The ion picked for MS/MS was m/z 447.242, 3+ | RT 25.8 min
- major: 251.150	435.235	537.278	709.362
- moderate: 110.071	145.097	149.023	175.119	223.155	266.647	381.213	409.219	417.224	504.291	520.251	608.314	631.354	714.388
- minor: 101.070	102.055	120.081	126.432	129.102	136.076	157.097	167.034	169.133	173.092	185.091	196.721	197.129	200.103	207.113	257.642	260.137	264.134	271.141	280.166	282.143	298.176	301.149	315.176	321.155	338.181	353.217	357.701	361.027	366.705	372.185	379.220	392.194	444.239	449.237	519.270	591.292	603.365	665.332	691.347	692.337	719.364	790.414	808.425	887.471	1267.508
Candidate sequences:
1. HLPSPVTAQAYR - 0.99
PTMs: none
Molecular formula: C60H94N18O17
Intensity explained: 84%
Bond coverage: 9 of 11
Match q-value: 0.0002
Source protein: Elongation factor 2 (SMACR_00852, A0A8S9A7J5)
Fragment matches:
101.07 → Q immonium
110.07 → H immonium
136.08 → Y immonium
145.10 → TA-CO internal
157.10 → PS-CO internal
169.13 → PV-CO internal
173.09 → TA internal
175.12 → y1
185.09 → PS internal
197.13 → PV internal
200.10 → AQ internal
223.16 → a2
251.15 → b2
257.64 → b5-H2O^2+
264.13 → PSP-H2O internal
266.65 → b5^2+
271.14 → AQA internal
280.17 → LPS-H2O internal
282.14 → PSP internal
298.18 → LPS internal
301.15 → TAQ internal
321.16 → y2-NH3
338.18 → y2
357.70 → b7-H2O^2+
366.71 → b7^2+
372.19 → TAQA internal
381.21 → PSPV internal
392.19 → y3-NH3
409.22 → y3
417.22 → b4-H2O
435.24 → b4
444.24 → y8-H2O^2+
519.27 → y4-H2O
520.25 → y4-NH3
537.28 → y4
591.29 → y5-NH3
608.31 → y5
631.35 → b6
691.35 → y6-H2O
692.34 → y6-NH3
709.36 → y6
714.39 → b7-H2O
790.41 → y7-H2O
808.43 → y7
887.47 → y8-H2O

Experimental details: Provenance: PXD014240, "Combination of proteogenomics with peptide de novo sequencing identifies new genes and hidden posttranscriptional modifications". Sample origin: Sordaria macrospora. The sample: strain: R19027 (wild type); genotype: wild type; genome: PRJNA391581; material: mycelium; time: 7 days; medium: BMM liquid medium; method: trypsin digestion, pH 8. Digested with trypsin.